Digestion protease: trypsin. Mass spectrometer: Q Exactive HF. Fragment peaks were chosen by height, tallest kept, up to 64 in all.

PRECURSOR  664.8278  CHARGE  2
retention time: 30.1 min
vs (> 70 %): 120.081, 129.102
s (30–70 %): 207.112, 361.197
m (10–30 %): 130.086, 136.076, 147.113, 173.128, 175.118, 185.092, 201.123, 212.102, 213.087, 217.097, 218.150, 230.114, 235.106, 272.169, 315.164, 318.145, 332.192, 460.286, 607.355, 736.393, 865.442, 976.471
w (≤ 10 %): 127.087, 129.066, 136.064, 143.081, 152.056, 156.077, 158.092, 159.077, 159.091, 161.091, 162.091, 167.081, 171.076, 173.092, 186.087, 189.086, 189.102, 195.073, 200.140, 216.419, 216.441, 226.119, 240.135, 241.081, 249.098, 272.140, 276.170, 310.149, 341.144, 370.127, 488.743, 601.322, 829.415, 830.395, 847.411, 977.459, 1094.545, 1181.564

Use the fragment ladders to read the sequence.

The neutral mass of the precursor (m/z 664.8278, 2+) is 1327.641 Da.

y series, read from the C-terminus, starting from water plus a proton (19.018):
y1 147.113: +128.095 = K
y2 218.150: +71.037 = A
y3 332.192: +114.042 = N
y4 460.286: +128.094 = K
y5 607.355: +147.069 = F
y6 736.393: +129.038 = E
y7 865.442: +129.049 = E
y9 1094.545: +229.103 = a mass that would fit Q + T
y10 1181.564: +87.019 = S
Last y -> MH+ (whole peptide): 147.08 = F

What the steps support is FS[gap 229.103]EEFKNAK; they leave the rest open.

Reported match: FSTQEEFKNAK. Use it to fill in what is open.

- TQ: calculated 229.106, observed 229.103
Its calculated mass is 1327.641 Da, and the precursor gives 1327.641.

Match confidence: high, 99%
Fragment matches: 147.11 = y1, 218.15 = y2, 332.19 = y3, 460.29 = y4, 607.36 = y5, 736.39 = y6, 865.44 = y7, 1094.55 = y9, 1181.56 = y10, 235.11 = b2, 129.10 = y1-H2O, 130.09 = y1-NH3, 200.14 = y2-H2O, 201.12 = y2-NH3, 315.16 = y3-NH3, 976.47 = y8-NH3, 488.74 = y8-NH3 2+, 217.10 = b2-H2O, 318.15 = b3-H2O, 207.11 = a2, 158.09 = internal-NA-CO, 161.09 = internal-ST-CO, 171.08 = internal-ST-H2O, 186.09 = internal-NA, 189.09 = internal-ST, 212.10 = internal-TQ-H2O, 230.11 = internal-TQ, 276.17 = internal-FK, 120.08 = imm. F